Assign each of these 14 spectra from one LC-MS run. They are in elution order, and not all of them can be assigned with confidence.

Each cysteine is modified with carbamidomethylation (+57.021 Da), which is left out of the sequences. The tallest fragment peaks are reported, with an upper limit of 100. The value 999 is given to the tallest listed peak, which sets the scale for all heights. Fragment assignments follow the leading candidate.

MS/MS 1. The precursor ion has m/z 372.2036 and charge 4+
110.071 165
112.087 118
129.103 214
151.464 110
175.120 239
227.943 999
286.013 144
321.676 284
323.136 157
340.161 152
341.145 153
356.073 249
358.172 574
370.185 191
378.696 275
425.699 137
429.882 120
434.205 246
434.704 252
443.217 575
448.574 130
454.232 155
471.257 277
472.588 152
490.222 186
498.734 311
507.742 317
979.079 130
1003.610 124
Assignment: unassigned

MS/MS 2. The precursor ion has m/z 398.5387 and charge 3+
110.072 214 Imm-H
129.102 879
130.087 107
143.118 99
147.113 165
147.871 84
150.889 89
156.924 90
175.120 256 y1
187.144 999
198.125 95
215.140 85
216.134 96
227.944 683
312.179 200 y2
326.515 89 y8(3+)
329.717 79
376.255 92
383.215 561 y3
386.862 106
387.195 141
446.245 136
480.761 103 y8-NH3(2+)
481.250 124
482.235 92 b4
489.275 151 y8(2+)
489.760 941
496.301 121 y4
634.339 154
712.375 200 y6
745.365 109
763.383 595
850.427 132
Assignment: DTHKSEIAHR
Match confidence: 0.95
Alternative assignments: none close

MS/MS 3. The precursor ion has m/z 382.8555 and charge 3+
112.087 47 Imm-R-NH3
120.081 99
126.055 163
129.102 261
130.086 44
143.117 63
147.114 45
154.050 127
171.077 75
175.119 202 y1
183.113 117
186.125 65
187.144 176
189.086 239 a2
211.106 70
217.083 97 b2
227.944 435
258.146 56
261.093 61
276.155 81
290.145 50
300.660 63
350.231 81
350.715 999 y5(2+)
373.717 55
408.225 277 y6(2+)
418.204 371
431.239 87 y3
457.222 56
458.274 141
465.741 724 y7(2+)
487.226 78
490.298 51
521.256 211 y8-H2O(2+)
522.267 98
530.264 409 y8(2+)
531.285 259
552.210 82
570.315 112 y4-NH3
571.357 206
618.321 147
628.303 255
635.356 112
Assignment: SEDDLRQQR
Match confidence: 0.95
Alternative assignments: none close

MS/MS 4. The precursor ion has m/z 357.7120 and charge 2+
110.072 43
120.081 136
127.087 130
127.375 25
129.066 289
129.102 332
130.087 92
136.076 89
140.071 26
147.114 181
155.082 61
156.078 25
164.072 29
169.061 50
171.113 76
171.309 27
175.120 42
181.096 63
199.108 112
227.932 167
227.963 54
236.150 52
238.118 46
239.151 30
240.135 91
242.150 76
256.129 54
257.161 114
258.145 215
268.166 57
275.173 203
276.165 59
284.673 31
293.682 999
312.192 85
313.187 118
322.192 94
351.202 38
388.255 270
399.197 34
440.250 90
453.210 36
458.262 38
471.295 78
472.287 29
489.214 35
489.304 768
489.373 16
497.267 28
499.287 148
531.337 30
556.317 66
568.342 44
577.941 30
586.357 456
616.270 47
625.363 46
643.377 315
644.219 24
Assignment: no peptide assigned

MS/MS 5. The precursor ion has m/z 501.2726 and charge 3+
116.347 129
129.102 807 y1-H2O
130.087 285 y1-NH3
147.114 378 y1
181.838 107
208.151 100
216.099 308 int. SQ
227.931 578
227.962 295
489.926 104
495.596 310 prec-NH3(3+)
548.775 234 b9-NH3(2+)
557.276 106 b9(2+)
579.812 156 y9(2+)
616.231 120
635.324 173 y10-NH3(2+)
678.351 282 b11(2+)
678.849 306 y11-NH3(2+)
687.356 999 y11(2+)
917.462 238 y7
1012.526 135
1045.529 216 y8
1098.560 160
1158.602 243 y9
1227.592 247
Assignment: KSQLQNERELEK
Match confidence: 0.95
Alternative assignments: none close

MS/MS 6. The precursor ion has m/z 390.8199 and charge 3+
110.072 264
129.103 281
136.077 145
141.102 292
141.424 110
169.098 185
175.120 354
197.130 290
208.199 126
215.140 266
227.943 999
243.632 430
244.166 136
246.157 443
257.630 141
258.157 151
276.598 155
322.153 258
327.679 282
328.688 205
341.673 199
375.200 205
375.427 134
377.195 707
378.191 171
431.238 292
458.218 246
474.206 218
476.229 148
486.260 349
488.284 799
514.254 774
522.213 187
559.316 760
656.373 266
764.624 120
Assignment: unidentified
Seems to contain ions of: GYRHPALEAR/3 at m/z 390.55, with y1 175.120, y2 246.157, y3 375.200, b3 377.195, y4 488.284, b4 514.254, y5 559.316, y6 656.373

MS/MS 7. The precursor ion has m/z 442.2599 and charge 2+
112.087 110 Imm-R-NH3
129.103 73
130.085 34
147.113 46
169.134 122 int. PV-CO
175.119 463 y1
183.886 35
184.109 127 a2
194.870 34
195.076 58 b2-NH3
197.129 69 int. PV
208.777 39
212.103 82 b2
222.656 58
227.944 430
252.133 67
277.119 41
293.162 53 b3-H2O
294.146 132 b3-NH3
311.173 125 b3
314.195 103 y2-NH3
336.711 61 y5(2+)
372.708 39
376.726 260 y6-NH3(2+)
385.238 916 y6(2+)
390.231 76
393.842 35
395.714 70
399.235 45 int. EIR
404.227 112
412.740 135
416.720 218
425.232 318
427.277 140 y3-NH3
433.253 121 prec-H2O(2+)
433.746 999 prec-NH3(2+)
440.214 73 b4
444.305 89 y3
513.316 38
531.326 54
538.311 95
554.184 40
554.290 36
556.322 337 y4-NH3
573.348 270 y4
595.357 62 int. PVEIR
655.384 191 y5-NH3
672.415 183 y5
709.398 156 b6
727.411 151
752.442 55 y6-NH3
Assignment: NPVEIRR
Match confidence: 0.75
Alternative assignments: none close

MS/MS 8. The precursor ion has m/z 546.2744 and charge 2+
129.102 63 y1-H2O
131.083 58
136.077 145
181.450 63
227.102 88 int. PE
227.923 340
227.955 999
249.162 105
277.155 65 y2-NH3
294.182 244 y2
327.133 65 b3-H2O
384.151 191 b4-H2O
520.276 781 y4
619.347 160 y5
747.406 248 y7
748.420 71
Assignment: ESQGAVPEFK
Match confidence: 0.90
Alternative assignments: none close

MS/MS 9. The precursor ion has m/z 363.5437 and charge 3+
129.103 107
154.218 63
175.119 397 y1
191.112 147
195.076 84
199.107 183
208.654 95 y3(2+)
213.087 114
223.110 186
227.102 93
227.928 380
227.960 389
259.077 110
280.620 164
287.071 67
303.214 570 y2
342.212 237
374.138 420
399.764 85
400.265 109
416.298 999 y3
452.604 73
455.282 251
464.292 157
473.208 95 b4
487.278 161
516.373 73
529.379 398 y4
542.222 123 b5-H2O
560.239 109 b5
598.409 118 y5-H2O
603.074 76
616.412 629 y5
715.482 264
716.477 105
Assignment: EQNTSLLKR
Match confidence: 0.65
Alternative assignments: none close

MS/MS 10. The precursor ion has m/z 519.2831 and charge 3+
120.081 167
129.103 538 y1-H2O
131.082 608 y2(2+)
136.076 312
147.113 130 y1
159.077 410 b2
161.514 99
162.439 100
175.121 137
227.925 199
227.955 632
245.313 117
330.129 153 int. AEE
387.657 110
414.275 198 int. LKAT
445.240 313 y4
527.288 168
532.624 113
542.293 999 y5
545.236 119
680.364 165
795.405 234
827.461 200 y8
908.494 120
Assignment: SAAEELKATLPPSNK
Match confidence: 0.90
Alternative assignments: none close

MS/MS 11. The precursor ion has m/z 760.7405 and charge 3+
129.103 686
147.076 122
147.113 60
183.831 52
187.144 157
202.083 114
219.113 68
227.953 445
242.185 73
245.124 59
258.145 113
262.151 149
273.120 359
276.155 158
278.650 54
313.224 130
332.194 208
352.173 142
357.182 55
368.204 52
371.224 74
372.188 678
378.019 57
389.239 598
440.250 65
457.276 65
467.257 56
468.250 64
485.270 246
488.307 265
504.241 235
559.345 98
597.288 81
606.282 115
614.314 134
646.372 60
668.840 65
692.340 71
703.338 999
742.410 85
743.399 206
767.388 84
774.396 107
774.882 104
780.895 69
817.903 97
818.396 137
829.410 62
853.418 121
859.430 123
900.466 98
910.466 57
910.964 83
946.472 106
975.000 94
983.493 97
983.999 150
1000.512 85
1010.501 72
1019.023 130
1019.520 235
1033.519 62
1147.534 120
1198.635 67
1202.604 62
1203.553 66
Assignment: unknown

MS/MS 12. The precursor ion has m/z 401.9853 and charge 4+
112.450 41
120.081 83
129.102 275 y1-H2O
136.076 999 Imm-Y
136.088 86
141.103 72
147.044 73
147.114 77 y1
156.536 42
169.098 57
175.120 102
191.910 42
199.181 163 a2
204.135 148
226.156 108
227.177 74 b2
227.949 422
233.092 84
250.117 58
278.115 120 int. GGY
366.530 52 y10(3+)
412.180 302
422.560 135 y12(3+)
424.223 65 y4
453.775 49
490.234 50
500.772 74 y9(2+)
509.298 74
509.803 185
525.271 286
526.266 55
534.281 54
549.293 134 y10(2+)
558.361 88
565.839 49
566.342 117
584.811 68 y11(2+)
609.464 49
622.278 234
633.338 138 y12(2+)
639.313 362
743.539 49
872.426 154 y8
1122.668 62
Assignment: IILPAPKPDHVGGYK
Match confidence: 0.99
Alternative assignments: none close

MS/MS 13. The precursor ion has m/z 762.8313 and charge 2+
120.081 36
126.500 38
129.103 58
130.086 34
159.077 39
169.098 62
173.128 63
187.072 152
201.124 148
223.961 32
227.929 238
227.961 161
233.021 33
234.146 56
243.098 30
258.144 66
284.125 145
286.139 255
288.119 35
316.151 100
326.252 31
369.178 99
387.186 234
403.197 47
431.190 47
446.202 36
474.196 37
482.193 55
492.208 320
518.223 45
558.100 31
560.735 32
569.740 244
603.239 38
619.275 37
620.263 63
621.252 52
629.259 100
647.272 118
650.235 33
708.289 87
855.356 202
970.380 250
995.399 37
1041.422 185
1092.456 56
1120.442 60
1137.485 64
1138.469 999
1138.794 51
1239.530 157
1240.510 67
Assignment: unknown

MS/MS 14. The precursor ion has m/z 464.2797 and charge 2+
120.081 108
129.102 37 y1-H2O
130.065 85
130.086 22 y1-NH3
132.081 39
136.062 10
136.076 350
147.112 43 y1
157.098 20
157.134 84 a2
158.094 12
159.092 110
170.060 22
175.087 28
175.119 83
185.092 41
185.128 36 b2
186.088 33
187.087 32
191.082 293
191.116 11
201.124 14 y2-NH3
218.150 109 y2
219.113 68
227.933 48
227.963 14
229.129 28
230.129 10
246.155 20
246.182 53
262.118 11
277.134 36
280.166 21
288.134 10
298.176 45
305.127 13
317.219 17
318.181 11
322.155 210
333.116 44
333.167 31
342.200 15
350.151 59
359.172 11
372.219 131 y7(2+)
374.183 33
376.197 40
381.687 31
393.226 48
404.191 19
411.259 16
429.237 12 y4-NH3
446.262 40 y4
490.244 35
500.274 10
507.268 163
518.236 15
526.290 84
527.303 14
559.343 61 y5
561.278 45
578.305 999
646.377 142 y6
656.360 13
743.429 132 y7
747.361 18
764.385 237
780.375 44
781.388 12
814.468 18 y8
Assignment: LAPSLLDAK
Match confidence: 0.98
Alternative assignments: none close
Looks chimeric with: YWANFAR/2 at m/z 464.23, with y1 175.119, y2 246.155, b2 350.151, y3 393.226, y4 507.268, y5 578.305, y6 764.385

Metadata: Organisms in this study: Mus musculus and Heterocephalus glaber. Sample conditions: extract: in-gel tryptic digest. The digestion used trypsin. Fragmentation: HCD; instrument: Orbitrap Exploris 480.